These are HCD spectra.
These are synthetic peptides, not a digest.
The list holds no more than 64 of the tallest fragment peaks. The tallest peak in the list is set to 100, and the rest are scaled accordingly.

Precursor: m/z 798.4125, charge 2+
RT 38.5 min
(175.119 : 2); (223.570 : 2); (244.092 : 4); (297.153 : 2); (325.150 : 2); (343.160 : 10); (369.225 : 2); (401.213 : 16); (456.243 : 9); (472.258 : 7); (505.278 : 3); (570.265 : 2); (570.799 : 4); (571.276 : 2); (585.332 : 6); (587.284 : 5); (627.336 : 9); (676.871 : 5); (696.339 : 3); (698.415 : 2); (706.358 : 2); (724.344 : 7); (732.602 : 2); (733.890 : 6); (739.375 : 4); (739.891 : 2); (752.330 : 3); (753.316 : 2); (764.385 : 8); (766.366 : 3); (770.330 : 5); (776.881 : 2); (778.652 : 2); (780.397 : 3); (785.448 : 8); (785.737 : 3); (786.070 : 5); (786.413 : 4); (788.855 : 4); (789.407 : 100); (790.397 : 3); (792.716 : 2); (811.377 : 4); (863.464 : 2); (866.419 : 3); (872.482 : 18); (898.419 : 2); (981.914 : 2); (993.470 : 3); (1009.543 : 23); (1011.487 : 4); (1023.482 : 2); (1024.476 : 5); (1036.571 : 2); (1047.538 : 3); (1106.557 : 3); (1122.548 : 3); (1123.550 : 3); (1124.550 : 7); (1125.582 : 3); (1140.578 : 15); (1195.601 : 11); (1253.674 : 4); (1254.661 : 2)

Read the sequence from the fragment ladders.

Given a precursor m/z of 798.4125 and a charge of 2+, the neutral mass equals 1594.810 Da.

y ladder (C-terminus first), start = water + proton (19.018):
y1 175.119: +156.101 = R
y3 401.213: +226.094 = a gap that could be E + P
y4 472.258: +71.045 = A
y5 585.332: +113.074 = L/I
y6 698.415: +113.083 = L/I
y7 785.448: +87.033 = S
y8 872.482: +87.034 = S
y9 1009.543: +137.061 = H
y10 1140.578: +131.035 = M
y11 1253.674: +113.096 = L/I
From the last y ion up to MH+: 342.14 = a gap (residues unknown)

b ions in order from the N-terminus, measured from a proton (1.007):
b2 244.092: +243.085 = a gap that could be D + Q, or E + N, or G + W
b3 343.160: +99.068 = V
b4 456.243: +113.083 = L/I
b5 587.284: +131.041 = M
b6 724.344: +137.060 = H
b7 811.377: +87.033 = S
b8 898.419: +87.042 = S
b9 1011.487: +113.068 = L/I
b11 1195.601: +184.114 = a gap that could be A + L/I
(MH+ - H2O) less the final b ion: 382.21 = a gap (residues unknown)

Combined: <gap 243.085>VLMHSSLLA<gap 226.094>R. These steps give only the mass of each gap. Each L may be isoleucine.

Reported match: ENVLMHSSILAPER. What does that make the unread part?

243.085 Da is EN, whose residues add up to 243.086.
226.094 Da is PE, whose residues add up to 226.095.
Total: 1594.814 Da calculated, 1594.810 Da from the precursor.

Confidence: 99%
Annotated peaks: 175.119 -> y1+ | 401.213 -> y3+ | 472.258 -> y4+ | 585.332 -> y5+ | 698.415 -> y6+ | 785.448 -> y7+ | 872.482 -> y8+ | 1009.543 -> y9+ | 505.278 -> y9++ | 1140.578 -> y10+ | 570.799 -> y10++ | 1253.674 -> y11+ | 627.336 -> y11++ | 676.871 -> y12++ | 733.890 -> y13++ | 244.092 -> b2+ | 343.160 -> b3+ | 456.243 -> b4+ | 587.284 -> b5+ | 724.344 -> b6+ | 811.377 -> b7+ | 898.419 -> b8+ | 1011.487 -> b9+ | 1195.601 -> b11+ | 1123.550 -> y10-NH3+ | 325.150 -> b3-H2O+ | 570.265 -> b5-NH3+ | 993.470 -> b9-H2O+ | 1106.557 -> b10-H2O+ | 789.407 -> p-H2O++